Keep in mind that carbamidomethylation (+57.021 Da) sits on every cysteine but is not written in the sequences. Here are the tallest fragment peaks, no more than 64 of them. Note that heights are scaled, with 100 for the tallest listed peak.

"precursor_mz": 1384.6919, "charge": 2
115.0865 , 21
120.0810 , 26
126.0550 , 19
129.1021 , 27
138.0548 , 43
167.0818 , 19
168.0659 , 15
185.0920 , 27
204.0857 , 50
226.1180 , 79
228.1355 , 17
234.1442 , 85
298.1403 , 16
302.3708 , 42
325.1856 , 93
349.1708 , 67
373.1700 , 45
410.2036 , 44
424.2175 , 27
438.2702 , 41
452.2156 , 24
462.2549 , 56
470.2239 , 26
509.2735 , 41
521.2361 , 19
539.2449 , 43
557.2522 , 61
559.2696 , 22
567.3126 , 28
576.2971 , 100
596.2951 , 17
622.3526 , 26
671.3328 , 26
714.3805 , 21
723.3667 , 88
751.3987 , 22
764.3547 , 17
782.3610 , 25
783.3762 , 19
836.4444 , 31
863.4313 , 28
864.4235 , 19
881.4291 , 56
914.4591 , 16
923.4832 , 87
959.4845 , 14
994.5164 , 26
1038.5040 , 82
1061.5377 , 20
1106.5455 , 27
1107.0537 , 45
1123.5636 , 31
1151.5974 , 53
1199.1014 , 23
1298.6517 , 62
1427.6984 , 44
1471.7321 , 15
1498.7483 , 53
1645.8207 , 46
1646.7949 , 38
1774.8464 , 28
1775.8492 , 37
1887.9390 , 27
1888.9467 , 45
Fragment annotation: 234.1442 y2 +SK; 349.1708 y3 +D; 462.2549 y4 +L; 576.2971 y5 +N; 723.3667 y6 +F; 836.4444 y7 +L; 923.4832 y8 +S; 1038.5040 y9 +D; 1151.5974 y10 +I; 1298.6517 y11 +F; 1427.6984 y12 +E; 1498.7483 y13 +A; 1645.8207 y14 +F; 1774.8464 y15 +E; 1887.9390 y16 +L; 1106.5455 y19 2+ +PQV; 373.1700 b4; 470.2239 b5 +P; 557.2522 b6 +S; 782.3610 b8 +PQ; 881.4291 b9 +V; 994.5164 b10 +L; 1123.5636 b11 +E; 129.1021 y1-H2O; 559.2696 y5-NH3; 452.2156 b5-H2O; 539.2449 b6-H2O; 764.3547 b8-H2O; 863.4313 b9-H2O; 864.4235 b9-NH3; 167.0818 internal-SP-H2O; 185.0920 internal-SP; 226.1180 internal-PQ; 228.1355 internal-QV; 325.1856 internal-PQV; 410.2036 internal-PSPQ; 438.2702 internal-PQVL; 509.2735 internal-PSPQV; 567.3126 internal-PQVLE; 622.3526 internal-PSPQVL; 714.3805 internal-PQVLEF; 120.0810 Imm-F; 783.3762 b8 isotope; 1107.0537 y19 2+ isotope; 1775.8492 y15 isotope; 1888.9467 y16 isotope
Top candidate: LGDSPSPQVLEFAEFIDSLFNLDSK [99%]
PTMs: none
Monoisotopic mass: 2767.3592 Da
Precursor error: +3.6 ppm
Intensity explained: 82%
Cleavages seen: 19 of 24
Precursor neutral mass: 2767.369 Da
Order not shown by the fragments: L1-S4, P7-Q8, S24-K25

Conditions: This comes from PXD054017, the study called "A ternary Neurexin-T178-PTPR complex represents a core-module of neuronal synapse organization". Species listed for the study: Mus musculus and Rattus norvegicus. Sample conditions: material: brain membrane fraction; treatment: none (input membranes); method: Q Exactive HF-X, HCD top25. Digested with trypsin. The fragmentation method was HCD.